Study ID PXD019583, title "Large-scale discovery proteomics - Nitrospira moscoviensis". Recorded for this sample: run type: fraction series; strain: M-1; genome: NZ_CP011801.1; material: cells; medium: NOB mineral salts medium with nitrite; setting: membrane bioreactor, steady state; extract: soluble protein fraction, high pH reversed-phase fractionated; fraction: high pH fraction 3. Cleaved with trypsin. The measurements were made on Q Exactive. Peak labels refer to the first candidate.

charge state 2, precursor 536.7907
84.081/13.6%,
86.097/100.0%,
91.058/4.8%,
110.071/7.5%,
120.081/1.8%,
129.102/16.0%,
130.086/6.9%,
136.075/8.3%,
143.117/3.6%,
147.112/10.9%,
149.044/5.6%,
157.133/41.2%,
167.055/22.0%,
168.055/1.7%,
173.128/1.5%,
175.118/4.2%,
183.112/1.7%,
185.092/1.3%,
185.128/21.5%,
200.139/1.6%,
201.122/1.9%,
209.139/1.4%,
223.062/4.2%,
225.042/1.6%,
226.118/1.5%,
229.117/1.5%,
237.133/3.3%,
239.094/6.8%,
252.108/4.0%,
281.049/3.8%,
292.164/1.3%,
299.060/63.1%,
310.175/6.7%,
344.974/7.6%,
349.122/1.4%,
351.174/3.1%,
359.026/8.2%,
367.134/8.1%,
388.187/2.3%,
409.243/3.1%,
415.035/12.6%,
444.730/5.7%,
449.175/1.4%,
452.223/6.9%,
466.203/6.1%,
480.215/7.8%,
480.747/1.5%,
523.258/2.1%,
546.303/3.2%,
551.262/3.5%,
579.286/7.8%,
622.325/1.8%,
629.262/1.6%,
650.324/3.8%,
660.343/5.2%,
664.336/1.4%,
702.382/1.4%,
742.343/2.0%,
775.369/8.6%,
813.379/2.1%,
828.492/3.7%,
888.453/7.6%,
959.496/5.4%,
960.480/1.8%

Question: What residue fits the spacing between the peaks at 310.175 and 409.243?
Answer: Between the peaks lies a gap of 99.068, matching valine (V), for which the residue mass is 99.068.

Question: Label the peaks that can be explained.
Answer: 147.11: y1 +K, 310.18: y2 +Y, 409.24: y3 +V, 546.30: y4 +H, 660.34: y5 +N, 775.37: y6 +D, 388.19: y6++, 888.45: y7 +L, 444.73: y7++, 959.50: y8 +A, 185.13: b2 +LA, 664.34: b6, 129.10: y1-H2O, 130.09: y1-NH3, 292.16: y2-H2O, 157.13: a2, 201.12: int. LD-CO, 209.14: int. HV-CO, 229.12: int. LD, 237.13: int. HV, 252.11: int. NH, 351.17: int. NHV, 367.13: int. DNH, 466.20: int. DNHV, 480.22: int. LDNH, 84.08: imm(K-NH3), 86.10: imm(L/I), 110.07: imm(H), 136.08: imm(Y)

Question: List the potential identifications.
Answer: LALDNHVYK, 99%

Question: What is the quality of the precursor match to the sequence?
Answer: Theoretical m/z 536.7929; mass error -4.1 ppm.

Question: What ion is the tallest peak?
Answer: Assignment for m/z 86.097: imm(L/I), i.e. the immonium ion of leucine or isoleucine.